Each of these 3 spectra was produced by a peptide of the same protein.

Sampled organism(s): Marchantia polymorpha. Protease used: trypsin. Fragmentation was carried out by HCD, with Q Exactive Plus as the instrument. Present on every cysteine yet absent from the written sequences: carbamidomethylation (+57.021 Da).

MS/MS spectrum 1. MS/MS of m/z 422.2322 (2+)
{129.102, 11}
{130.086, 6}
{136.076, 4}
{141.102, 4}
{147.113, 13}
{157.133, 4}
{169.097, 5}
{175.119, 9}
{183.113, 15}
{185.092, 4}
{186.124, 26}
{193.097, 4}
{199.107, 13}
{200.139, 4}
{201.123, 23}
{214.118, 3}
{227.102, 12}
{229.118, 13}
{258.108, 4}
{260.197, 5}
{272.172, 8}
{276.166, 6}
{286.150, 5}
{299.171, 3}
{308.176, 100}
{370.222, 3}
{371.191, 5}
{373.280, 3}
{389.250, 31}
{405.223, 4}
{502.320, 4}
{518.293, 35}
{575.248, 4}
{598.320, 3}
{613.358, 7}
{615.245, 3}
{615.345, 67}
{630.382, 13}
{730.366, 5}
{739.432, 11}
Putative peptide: LDPELTR (confidence 0.99)
Labelled peaks: 175.119 (y1) | 276.166 (y2) | 389.250 (y3) | 518.293 (y4) | 615.345 (y5) | 308.176 (y5 2+) | 730.366 (y6) | 229.118 (b2) | 598.320 (y5-NH3) | 299.171 (y5-H2O 2+) | 201.123 (a2) | 199.107 (int PE-CO) | 227.102 (int PE)

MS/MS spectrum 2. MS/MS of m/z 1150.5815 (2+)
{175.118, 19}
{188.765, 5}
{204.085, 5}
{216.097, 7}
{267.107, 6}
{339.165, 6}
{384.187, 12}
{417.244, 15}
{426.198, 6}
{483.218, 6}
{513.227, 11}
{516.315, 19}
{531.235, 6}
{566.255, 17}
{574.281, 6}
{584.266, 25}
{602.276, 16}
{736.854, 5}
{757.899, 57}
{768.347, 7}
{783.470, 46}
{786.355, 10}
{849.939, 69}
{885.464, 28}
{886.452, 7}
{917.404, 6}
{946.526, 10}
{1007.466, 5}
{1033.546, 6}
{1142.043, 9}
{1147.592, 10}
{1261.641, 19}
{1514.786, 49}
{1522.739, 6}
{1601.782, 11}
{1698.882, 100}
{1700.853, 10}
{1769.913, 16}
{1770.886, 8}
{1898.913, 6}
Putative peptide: GGTSVEAPSPGVNNSYPAVVLER (confidence 0.99)
Labelled peaks: 175.118 (y1) | 417.244 (y3) | 516.315 (y4) | 783.470 (y7) | 946.526 (y8) | 1147.592 (y10) | 1261.641 (y11) | 1514.786 (y14) | 757.899 (y14 2+) | 1698.882 (y16) | 849.939 (y16 2+) | 1769.913 (y17) | 885.464 (y17 2+) | 216.097 (b3) | 531.235 (b6) | 602.276 (b7) | 786.355 (b9) | 384.187 (b5-H2O) | 513.227 (b6-H2O) | 584.266 (b7-H2O) | 768.347 (b9-H2O) | 574.281 (a7) | 339.165 (int PSPG)

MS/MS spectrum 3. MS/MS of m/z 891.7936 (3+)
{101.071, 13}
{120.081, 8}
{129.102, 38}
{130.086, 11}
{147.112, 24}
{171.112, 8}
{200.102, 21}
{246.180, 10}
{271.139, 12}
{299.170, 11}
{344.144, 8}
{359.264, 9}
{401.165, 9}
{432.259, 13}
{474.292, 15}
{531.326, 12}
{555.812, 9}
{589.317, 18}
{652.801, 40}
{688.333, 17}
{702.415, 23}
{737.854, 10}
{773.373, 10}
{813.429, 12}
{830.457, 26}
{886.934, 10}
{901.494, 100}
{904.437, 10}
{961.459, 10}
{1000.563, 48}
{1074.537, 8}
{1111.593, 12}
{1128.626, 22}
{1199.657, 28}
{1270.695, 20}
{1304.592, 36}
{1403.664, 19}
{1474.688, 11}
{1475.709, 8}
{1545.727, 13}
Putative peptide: KFGVVDEEGLDDVAAQVAQLDDLVK (confidence 0.99)
Labelled peaks: 147.112 (y1) | 246.180 (y2) | 359.264 (y3) | 474.292 (y4) | 589.317 (y5) | 830.457 (y7) | 901.494 (y8) | 1000.563 (y9) | 1128.626 (y10) | 1199.657 (y11) | 1270.695 (y12) | 432.259 (b4) | 531.326 (b5) | 904.437 (b8) | 961.459 (b9) | 1074.537 (b10) | 1304.592 (b12) | 652.801 (b12 2+) | 1403.664 (b13) | 1474.688 (b14) | 737.854 (b14 2+) | 1545.727 (b15) | 773.373 (b15 2+) | 886.934 (b17 2+) | 129.102 (y1-H2O) | 130.086 (y1-NH3) | 813.429 (y7-NH3) | 1111.593 (y10-NH3) | 555.812 (y10-H2O 2+) | 171.112 (int GL) | 200.102 (int AQ) | 271.139 (int AAQ) | 299.170 (int AQV) | 344.144 (int VDE) | 401.165 (int GLDD) | 101.071 (Imm-Q) | 120.081 (Imm-F)

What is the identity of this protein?
AAA+ ATPase domain-containing protein (AXG93_146s1020, A0A176W7G6).

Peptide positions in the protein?
GGTSVEAPSPGVNNSYPAVVLER (2-24), KFGVVDEEGLDDVAAQVAQLDDLVK (400-424), LDPELTR (1080-1086).

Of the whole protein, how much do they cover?
55 of 1186 residues; coverage 5%.